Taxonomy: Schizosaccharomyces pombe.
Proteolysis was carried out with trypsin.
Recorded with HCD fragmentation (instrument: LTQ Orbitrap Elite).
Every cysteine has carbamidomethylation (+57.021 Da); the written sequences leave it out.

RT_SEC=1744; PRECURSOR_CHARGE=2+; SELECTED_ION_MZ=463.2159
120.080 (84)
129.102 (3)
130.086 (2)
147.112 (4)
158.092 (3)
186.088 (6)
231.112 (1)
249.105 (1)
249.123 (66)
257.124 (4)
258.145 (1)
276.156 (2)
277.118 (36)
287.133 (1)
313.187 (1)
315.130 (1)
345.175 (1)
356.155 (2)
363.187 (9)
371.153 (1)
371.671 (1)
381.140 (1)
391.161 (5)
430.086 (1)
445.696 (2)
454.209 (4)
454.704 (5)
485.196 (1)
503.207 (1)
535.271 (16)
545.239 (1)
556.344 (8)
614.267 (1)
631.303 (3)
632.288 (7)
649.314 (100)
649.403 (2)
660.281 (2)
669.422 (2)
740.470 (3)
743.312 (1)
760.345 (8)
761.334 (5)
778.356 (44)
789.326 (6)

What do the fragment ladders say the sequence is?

The precursor's neutral mass is 924.417 Da, given m/z 463.2159 and charge 2+.

Reading from the C-terminal end, the y series starts at water plus a proton (19.018):
y1 147.112: +128.094 = K
y2 276.156: +129.044 = E
y3 363.187: +87.031 = S
y5 535.271: +172.084 = a gap that fits A + T (order open)
y6 649.314: +114.043 = N
y7 778.356: +129.042 = E
Step from the final y ion to the whole peptide (MH+): 147.07 = F

Here is the b series, read from the N-terminus and starting from a proton (1.007):
b2 277.118: +276.111 = a gap that fits E + F (order open)
b3 391.161: +114.043 = N

Result: FEN[172.084]SEK, incomplete where a mass is shown.

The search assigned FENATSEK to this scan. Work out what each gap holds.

- AT: calculated 172.085, observed 172.084
The whole peptide comes to 924.419 Da, against 924.417 measured.

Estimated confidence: almost certain, 99%
Peak annotations: y6 (649.314), imm F (120.080), a2 (249.123), y7 (778.356), b2 (277.118), y5 (535.271), y3 (363.187), y7-18 (760.345), y6-17 (632.288), NA internal (186.088), b3 (391.161), y7-17 (761.334), precursor-17^2 (454.704), y1 (147.112), precursor-18^2 (454.209), NA-28 internal (158.092), y6-18 (631.303), y1-18 (129.102), y2 (276.156), y1-17 (130.086), NAT internal (287.133), y2-18 (258.145), b5-18 (545.239), y3-18 (345.175), ENA internal (315.130)